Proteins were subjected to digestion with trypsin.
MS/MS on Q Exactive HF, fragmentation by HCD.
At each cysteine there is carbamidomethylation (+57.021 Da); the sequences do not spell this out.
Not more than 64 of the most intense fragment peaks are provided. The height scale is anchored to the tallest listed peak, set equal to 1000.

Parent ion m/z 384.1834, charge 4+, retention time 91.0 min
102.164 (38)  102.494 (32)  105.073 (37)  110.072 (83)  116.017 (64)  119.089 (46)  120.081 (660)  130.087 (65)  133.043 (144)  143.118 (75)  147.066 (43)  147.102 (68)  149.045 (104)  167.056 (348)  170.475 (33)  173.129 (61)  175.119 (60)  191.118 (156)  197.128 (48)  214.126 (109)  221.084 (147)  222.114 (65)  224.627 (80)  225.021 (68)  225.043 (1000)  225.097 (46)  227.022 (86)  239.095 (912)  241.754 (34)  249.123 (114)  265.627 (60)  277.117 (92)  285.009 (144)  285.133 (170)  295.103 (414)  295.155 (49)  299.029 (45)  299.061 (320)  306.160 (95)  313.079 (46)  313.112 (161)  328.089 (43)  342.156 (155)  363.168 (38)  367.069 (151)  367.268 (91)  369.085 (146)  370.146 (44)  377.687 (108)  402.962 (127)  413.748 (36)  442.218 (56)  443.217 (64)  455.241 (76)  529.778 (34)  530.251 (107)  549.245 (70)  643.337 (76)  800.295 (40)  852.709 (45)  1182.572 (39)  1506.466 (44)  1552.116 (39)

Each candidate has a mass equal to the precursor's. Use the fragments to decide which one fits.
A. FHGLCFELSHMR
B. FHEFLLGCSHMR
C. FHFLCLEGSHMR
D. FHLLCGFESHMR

The answer is A. Counting the matched b and y ions gives 10 for A, 7 for B, 7 for C and 7 for D.

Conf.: confident, 99%
Annotated peaks:
ion	m/z
imm. F	120.081
b2	285.133
b3	342.156
imm. C(cam)	133.043
y6-18^2+	377.687
y4	530.251
y2	306.160
imm. H	110.072
y5	643.337
b4	455.241
y3^2+	222.114
y3	443.217
y1	175.119
y4^2+	265.627